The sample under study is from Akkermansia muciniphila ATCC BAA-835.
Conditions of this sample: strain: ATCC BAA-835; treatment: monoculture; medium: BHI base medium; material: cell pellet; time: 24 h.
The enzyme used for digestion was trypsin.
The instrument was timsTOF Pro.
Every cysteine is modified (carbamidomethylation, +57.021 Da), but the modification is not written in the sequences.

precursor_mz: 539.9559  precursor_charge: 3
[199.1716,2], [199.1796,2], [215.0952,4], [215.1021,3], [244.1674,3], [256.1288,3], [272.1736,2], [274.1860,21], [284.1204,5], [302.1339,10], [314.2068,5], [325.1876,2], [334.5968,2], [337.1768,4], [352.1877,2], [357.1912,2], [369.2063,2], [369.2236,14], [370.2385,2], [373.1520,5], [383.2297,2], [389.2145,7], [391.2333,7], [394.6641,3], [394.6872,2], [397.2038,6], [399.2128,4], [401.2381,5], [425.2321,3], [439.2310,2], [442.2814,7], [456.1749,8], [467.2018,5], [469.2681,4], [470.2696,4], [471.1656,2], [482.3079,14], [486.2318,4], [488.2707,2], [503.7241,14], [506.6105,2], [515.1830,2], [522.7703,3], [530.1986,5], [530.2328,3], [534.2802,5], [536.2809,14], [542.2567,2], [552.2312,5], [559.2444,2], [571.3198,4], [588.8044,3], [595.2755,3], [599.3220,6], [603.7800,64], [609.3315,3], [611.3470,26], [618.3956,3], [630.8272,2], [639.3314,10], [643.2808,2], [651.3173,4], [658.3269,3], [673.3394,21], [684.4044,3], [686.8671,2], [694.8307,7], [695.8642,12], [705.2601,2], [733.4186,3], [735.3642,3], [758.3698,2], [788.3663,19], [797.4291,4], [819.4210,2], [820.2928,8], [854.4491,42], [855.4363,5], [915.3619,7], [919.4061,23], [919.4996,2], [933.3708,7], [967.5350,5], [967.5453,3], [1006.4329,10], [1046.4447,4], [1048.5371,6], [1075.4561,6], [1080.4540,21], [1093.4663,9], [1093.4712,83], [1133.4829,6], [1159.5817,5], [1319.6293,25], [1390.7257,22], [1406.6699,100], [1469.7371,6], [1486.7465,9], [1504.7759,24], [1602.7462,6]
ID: LNLTQEWDKVFPK - 90%
Chemical formula: C76H116N18O21
Error: -6.4 ppm
Bonds covered: 10 of 12
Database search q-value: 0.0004
Protein's organism: Akkermansia muciniphila
Measured neutral mass: 1616.846 Da
Order taken from the database: K9-V10, P12-K13
Fragment matches: 1504.78: y(12); 1390.73: y(11); 695.86: y(11)^2; 639.33: y(10)^2; 1486.75: y(12)-H2O; 391.23: y(3); 1048.54: y(8); 534.28: precursor-NH3^3; 1159.58: y(9)-NH3; 588.80: y(9)^2; 618.40: y(5); 244.17: y(2); 733.42: y(6); 425.23: b(4)-NH3; 686.87: y(11)-H2O^2; 919.50: y(7); 630.83: y(10)-NH3^2
Looks chimeric with: DVSLLSSMDHFDVR, charge 3, m/z 540.93; its peaks: 215.10: b(2); 274.19: y(2); 302.13: b(3); 389.21: y(3); 536.28: y(4); 673.34: y(5); 788.37: y(6); 919.41: y(7); 1006.43: y(8); 1093.47: y(9); 1319.63: y(11); 1406.67: y(12)